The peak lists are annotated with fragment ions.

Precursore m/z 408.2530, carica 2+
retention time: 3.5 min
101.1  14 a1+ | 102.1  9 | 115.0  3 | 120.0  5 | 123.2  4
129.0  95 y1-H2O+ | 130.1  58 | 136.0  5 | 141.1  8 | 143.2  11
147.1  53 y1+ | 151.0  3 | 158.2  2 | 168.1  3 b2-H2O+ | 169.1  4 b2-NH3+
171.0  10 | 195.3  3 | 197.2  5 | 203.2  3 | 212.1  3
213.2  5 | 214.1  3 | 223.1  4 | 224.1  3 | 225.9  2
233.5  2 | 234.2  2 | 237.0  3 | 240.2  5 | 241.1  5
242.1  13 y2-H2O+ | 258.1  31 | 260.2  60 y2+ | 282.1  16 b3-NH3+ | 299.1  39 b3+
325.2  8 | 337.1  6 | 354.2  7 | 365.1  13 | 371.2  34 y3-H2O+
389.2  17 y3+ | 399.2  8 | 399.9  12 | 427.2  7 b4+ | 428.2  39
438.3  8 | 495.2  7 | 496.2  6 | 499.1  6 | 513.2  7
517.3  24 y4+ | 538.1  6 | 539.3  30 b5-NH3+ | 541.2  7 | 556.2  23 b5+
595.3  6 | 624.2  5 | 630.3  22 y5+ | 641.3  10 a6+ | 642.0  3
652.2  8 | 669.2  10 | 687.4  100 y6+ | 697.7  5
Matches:
#1 KGLQELK | firm
Molecular formula: C36H66N10O11; Intensity explained: 60%; Stretches of unproven order: none

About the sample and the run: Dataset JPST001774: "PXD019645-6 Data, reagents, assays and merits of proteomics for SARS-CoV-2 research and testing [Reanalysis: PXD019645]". Digestion: trypsin. The mass spectrometer was Orbitrap Fusion Lumos. The fragment scans are low resolution (about ±0.5 m/z).